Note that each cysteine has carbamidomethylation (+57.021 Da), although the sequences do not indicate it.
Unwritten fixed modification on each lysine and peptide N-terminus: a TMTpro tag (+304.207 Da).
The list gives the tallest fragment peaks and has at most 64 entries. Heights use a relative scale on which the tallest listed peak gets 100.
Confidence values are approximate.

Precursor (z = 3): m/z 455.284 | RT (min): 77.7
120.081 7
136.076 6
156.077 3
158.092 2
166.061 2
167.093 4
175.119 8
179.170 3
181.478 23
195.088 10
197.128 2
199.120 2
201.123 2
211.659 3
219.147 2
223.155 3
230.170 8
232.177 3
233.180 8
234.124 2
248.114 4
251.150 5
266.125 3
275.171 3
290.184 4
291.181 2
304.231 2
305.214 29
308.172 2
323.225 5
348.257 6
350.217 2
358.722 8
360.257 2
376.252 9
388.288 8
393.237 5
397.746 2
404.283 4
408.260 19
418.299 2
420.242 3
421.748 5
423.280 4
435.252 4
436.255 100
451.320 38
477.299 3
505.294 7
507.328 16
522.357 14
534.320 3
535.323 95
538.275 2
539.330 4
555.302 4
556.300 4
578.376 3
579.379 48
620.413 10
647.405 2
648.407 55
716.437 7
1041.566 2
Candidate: MVLHGAK
Confidence: near certain, 99%
Lower-ranked matches: none
Modifications: only the fixed ones
Chemical formula: C49[13C]14H108N12[15N]4O14S
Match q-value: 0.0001
Residues whose order the peaks leave open: none
Assignments:
- 167.093: int. HG-28
- 195.088: int. HG
- 223.155: int. LH-28
- 251.150: int. LH
- 266.125: int. HGA
- 305.214: intact tag
- 308.172: int. LHG
- 350.217: int. VLH
- 358.722: y_4(2+)
- 393.237: b_4(2+)
- 408.260: a_1
- 421.748: b_5(2+)
- 436.255: b_1
- 451.320: y_1
- 507.328: a_2
- 522.357: y_2
- 535.323: b_2
- 579.379: y_3
- 620.413: a_3
- 648.407: b_3
- 716.437: y_4

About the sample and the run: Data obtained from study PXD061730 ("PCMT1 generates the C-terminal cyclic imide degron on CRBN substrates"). Organisms in this study: Homo sapiens and Mus musculus. Experimental condition: run type: fraction series; material: hippocampus; tmt channels: wild type and Crbn knockout mice (4 each); fraction: 7. Proteins were subjected to digestion with trypsin. Peptides were fragmented with HCD and the spectra were recorded on Orbitrap Eclipse.